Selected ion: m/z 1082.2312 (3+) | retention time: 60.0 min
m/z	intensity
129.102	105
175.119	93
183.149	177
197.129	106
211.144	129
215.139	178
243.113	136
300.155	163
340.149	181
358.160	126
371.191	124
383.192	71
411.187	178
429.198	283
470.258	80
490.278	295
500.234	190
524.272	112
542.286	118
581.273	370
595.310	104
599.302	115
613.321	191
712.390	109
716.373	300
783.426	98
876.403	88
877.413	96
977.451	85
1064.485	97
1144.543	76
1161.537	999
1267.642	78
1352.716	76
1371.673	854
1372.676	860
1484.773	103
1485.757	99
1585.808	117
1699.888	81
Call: EIDALAVAYGVAMNKLTLPIPSTC[Carbamidomethyl]PEPFAR - 0.99
Mods: carbamidomethylation on C24; Chemical formula: C146H234N36O43S2; Calculated mass: 3243.6672 Da; Matched intensity: 83%; Cleavages seen: 15 of 29; Measured neutral mass: 3243.672 Da
Assigned peaks: y(1) = 175.119, y(4) = 490.278, y(6) = 716.373, y(7) = 876.403, y(8) = 977.451, y(9) = 1064.485, y(10) = 1161.537, y(10)++ = 581.273, y(12) = 1371.673, y(14) = 1585.808, b(3) = 358.160, b(4) = 429.198, b(5) = 542.286, b(6) = 613.321, b(7) = 712.390, b(8) = 783.426, b(3)-H2O = 340.149, b(4)-H2O = 411.187, b(5)-H2O = 524.272, b(6)-H2O = 595.310, a(2) = 215.139, int. LP-CO = 183.149, int. LP = 211.144, int. IDA = 300.155, int. DALA = 371.191, y(7) isotope = 877.413, y(12) isotope = 1372.676

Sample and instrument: Sample conditions: run type: standard. MS/MS fragmentation: HCD. The sample consists of synthetic peptides.